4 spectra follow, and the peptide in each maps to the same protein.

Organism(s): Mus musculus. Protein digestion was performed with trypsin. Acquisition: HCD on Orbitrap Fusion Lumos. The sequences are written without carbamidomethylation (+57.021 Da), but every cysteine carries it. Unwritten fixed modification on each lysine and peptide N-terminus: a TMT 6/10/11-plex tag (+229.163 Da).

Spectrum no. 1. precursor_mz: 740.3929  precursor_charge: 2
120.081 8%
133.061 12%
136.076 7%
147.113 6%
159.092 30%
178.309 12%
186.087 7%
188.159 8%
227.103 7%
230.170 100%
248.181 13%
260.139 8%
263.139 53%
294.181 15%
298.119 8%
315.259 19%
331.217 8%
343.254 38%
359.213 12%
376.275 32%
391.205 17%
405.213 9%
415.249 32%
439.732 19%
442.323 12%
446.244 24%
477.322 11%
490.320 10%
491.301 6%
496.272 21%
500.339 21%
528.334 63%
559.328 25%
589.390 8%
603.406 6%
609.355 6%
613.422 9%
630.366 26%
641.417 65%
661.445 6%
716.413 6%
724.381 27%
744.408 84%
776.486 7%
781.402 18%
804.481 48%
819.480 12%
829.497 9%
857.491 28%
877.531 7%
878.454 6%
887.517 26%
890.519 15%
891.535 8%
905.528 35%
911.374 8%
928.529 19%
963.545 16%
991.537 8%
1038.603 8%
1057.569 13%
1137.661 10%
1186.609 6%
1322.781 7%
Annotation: [(133.061, "y1 +N"), (415.249, "b2 +GQ"), (528.334, "b3 +I"), (641.417, "b4 +I"), (804.481, "b5 +Y"), (905.528, "b6 +T"), (186.087, "y2-H2O"), (887.517, "b6-H2O"), (500.339, "a3"), (613.422, "a4"), (776.486, "a5"), (877.531, "a6"), (136.076, "Y immonium"), (159.092, "W immonium"), (230.170, "tag ion")]
Peptide matches: {"GQIIYTWQGAN": "almost certain"}

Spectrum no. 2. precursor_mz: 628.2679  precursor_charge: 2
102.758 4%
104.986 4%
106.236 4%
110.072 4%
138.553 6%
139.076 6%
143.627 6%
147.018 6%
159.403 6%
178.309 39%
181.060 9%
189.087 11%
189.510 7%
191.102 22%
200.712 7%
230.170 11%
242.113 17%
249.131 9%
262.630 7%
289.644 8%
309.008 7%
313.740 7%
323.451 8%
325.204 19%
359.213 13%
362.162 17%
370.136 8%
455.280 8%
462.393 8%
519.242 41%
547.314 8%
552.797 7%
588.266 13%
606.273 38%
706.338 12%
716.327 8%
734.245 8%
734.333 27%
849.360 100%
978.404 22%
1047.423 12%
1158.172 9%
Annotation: [(191.102, "y2 +TA"), (359.213, "b1 +E"), (519.242, "b2 +C"), (606.273, "b3 +S"), (734.333, "b4 +Q"), (849.360, "b5 +D"), (978.404, "b6 +E"), (588.266, "b3-H2O"), (716.327, "b4-H2O"), (1047.423, "b7-H2O"), (706.338, "a4"), (189.087, "ST internal"), (230.170, "tag ion")]
Peptide matches: {"ECSQDESTA": "almost certain"}

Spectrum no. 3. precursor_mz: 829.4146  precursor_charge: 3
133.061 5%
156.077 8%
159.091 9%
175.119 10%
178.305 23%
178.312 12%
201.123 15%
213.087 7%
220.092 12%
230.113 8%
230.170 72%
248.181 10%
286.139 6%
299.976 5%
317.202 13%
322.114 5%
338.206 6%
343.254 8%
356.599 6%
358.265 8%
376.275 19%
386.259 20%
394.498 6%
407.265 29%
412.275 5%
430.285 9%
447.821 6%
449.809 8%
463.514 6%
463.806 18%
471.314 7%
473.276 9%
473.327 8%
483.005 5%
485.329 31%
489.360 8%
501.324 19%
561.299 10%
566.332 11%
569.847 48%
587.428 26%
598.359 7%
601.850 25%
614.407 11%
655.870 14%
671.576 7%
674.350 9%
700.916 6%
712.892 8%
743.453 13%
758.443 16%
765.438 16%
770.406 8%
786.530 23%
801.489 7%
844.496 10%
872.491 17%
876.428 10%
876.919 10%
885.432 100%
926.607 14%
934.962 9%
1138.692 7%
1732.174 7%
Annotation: [(133.061, "y1 +N"), (220.092, "y2 +S"), (587.428, "b1 +K"), (407.265, "b3(2+) +PE"), (926.607, "b4 +L"), (463.806, "b4(2+)"), (1138.692, "b6 +PD"), (569.847, "b6(2+)"), (598.359, "b7(2+) +G"), (655.870, "b8(2+) +D"), (712.892, "b9(2+) +N"), (770.406, "b10(2+) +D"), (885.432, "b12(2+) +DD"), (934.962, "b13(2+) +V"), (876.428, "b12-H2O(2+)"), (876.919, "b12-NH3(2+)"), (286.139, "VAD internal"), (230.170, "tag ion")]
Peptide matches: {"KPELPDGDNDDDVVADISN": "almost certain"}

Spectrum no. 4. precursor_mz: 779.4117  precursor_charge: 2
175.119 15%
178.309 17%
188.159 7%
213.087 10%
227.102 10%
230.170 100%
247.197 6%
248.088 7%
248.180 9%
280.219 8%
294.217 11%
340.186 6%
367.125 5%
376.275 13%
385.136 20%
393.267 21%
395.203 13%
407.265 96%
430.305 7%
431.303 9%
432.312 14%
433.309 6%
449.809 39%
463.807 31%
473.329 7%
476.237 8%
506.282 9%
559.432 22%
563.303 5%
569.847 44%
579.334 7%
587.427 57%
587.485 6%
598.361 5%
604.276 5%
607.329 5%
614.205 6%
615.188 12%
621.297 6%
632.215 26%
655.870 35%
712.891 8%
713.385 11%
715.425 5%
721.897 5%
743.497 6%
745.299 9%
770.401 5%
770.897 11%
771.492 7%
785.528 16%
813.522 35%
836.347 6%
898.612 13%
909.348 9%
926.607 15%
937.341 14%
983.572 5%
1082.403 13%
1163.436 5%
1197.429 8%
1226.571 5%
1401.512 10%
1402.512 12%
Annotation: [(248.088, "y2 +ND"), (632.215, "y6"), (745.299, "y7 +L"), (587.427, "b1 +K"), (813.522, "b3 +PE"), (926.607, "b4 +L"), (569.847, "b6(2+) +PD"), (598.361, "b7(2+) +G"), (655.870, "b8(2+) +D"), (712.891, "b9(2+) +N"), (614.205, "y6-H2O"), (615.188, "y6-NH3"), (559.432, "a1"), (785.528, "a3"), (898.612, "a4"), (770.401, "prec-H2O(2+)"), (770.897, "prec-NH3(2+)"), (340.186, "PEL internal"), (385.136, "PDGD internal"), (230.170, "tag ion")]
Peptide matches: {"KPELPDGDND": "almost certain"}

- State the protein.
  Scinderin (Scin, Q60604).

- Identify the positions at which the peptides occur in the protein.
  ECSQDESTA (69-77), KPELPDGDND (227-236), KPELPDGDNDDDVVADISN (227-245), GQIIYTWQGAN (434-444).

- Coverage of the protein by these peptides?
  39 of 715 residues; coverage 5%.